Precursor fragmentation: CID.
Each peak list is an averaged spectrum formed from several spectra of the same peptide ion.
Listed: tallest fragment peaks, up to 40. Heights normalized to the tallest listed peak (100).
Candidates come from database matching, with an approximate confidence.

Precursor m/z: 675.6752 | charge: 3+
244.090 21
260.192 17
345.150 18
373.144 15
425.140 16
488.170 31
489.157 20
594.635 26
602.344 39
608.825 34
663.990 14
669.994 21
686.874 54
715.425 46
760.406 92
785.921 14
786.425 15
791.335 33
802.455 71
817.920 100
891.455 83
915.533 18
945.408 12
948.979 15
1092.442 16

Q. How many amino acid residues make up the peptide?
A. 17 amino acid residues.

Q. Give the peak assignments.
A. 244.09 b2+, 260.19 y2+, 373.14 b3-H2O+, 488.17 b4-H2O+, 489.16 b4-NH3+, 594.64 y15+++, 602.34 y5+, 608.83 y11++, 669.99 p-NH3+++, 686.87 y12++, 715.43 y6+, 760.41 y13++, 785.92 y14-CH4SO++, 786.43 y14-CH4SO++ isotope, 791.34 b6-H2O+, 802.46 y7+, 817.92 y14++, 891.46 y15++, 915.53 y8+, 945.41 b8-H2O+, 1092.44 b9-H2O+

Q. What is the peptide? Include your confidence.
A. ENFDFRPGM[Oxidation]ISINLDLK
P(correct): 99%